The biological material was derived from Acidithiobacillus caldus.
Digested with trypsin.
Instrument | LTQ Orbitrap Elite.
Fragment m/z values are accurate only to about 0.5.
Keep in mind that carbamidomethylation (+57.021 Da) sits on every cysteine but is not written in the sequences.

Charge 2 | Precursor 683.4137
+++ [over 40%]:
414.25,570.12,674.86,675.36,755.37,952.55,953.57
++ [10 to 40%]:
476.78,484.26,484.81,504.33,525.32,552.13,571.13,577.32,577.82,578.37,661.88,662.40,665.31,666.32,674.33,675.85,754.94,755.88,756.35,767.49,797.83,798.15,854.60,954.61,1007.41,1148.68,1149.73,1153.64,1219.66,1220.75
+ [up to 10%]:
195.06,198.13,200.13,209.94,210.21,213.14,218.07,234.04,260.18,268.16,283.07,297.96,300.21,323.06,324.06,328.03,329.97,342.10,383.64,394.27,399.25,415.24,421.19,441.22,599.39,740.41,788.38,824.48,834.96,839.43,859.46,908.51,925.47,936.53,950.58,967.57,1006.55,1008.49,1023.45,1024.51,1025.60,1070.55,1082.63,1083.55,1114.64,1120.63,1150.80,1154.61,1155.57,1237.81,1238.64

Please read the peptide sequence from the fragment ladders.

The 2+ precursor at m/z 683.4137 corresponds to a neutral mass of 1364.813 Da.

The y-ion series, read from the C-terminus, with a start of 19.018 (water plus a proton):
y2 218.07: +199.05 = a gap that fits A + K/Q (order open)
y4 414.25: +196.18 = a gap that fits P + V (order open)
y6 599.39: +185.14 = a gap that fits A + N, or G + K/Q (order open)
y7 755.37: +155.98 = R
y8 854.60: +99.23 = V
y9 967.57: +112.97 = L/I
y10 1082.63: +115.06 = D
y11 1153.64: +71.01 = A
Last y ion to whole peptide (MH+): 212.18 = a gap that fits D + P, or L/I + V (order open)

Stepping through the b ions from the N-terminus, beginning from a proton (1.007):
b2 213.14: +212.13 = a gap that fits D + P, or L/I + V (order open)
b? 399.25: +186.11 = a gap that fits W, or A + D, or E + G, or S + V (order open)
b? 767.49: +368.24 = a gap (residues unknown)
b? 824.48: +56.99 = G
b? 952.55: +128.07 = K/Q
b? 1148.68: +196.13 = a gap that fits P + V (order open)
b? 1219.66: +70.98 = A
What is left from the last b ion to MH+ less water: 128.15 = K/Q

Together the steps give [212.13 Da]ADLVRG(K/Q)[196.13 Da]A(K/Q), with each open stretch written as its mass. Leu and Ile weigh the same, so both are written L.

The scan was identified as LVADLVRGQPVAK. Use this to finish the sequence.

- LV: calculated 212.152, observed 212.13
- PV: calculated 196.121, observed 196.13
The whole peptide comes to 1364.814 Da, against 1364.813 measured.

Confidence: 99%
Interpreted peaks: [(952.55, "b9"), (953.57, "b9 isotope"), (414.25, "y4"), (755.37, "y7"), (675.36, "prec-NH3^2"), (674.86, "prec-H2O^2"), (484.26, "y9^2 or a5"), (1148.68, "b11"), (1219.66, "b12"), (577.32, "y11^2"), (1149.73, "b11 isotope"), (1220.75, "b12 isotope"), (1153.64, "y11"), (525.32, "y5-NH3 or b10^2"), (854.60, "y8"), (767.49, "b7"), (476.78, "b9^2"), (218.07, "y2"), (415.24, "y4 isotope"), (599.39, "y6"), (967.57, "y9"), (1120.63, "a11"), (824.48, "b8"), (399.25, "b4"), (1154.61, "y11 isotope"), (1082.63, "y10"), (950.58, "y9-NH3"), (213.14, "b2"), (200.13, "y2-H2O")]